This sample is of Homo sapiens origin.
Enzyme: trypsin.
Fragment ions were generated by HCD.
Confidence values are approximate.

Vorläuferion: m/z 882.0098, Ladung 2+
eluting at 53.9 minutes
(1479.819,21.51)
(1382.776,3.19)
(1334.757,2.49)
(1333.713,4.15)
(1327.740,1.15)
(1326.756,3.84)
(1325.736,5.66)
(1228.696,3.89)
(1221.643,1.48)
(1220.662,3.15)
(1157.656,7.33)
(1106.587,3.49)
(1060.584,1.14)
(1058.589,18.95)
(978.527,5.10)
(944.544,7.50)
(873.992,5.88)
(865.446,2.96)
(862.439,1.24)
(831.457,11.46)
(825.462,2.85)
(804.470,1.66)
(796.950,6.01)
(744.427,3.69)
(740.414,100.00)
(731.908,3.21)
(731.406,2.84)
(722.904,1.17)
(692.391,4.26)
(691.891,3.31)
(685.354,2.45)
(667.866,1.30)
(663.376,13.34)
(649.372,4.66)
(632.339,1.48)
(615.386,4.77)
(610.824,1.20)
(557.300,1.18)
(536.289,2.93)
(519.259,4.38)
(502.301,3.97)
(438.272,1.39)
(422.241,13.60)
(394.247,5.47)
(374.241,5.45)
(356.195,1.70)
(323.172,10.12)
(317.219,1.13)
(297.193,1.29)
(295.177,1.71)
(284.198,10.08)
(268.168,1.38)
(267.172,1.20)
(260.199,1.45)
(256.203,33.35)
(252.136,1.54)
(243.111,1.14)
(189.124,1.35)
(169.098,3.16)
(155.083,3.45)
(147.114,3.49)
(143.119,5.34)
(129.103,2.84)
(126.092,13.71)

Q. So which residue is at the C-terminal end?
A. Lysine (K).

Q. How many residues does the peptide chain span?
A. The peptide is 16 residues long.

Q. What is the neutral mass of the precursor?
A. 1762.005 Da. Working: subtract the proton mass 1.00728 from the m/z, then multiply by 2.

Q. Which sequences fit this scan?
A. [Acetyl]-KLPGPAVNLSEIQNIK
Estimated probability: 0.85
Could also be: K[Acetyl]LPGPAVNLSEIQNIK [0.15]
The fragments leave the site open.

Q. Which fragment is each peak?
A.
y1-H2O	129.103
a1	143.119
y1	147.114
internal-PG	155.083
internal-PA	169.098
internal-QN	243.111
internal-PGP	252.136
a2	256.203
y2	260.199
b2-NH3	267.172
internal-LPG	268.168
b2	284.198
internal-PGPA	323.172
internal-IQN	356.195
y3	374.241
internal-PGPAV	422.241
b4	438.272
y4	502.301
y5	615.386
y12(2+)	663.376
y13(2+)	691.891
y13(2+) M+1	692.391
y14-H2O(2+)	731.406
y14-NH3(2+)	731.908
y14(2+)	740.414
y6	744.427
y15(2+)	796.950
y7	831.457
y8	944.544
y9	1058.589
y10	1157.656
y11	1228.696
y12	1325.736
y13	1382.776
y14	1479.819

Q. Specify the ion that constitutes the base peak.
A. Ion: y14(2+). m/z: 740.414. Corresponds to the last 14 residues (PGPAVNLSEIQNIK), charge 2+.

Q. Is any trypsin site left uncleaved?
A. The count is 1, after K1.

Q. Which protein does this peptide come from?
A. Small muscular protein (SMPX, Q9UHP9), residues 62 to 77.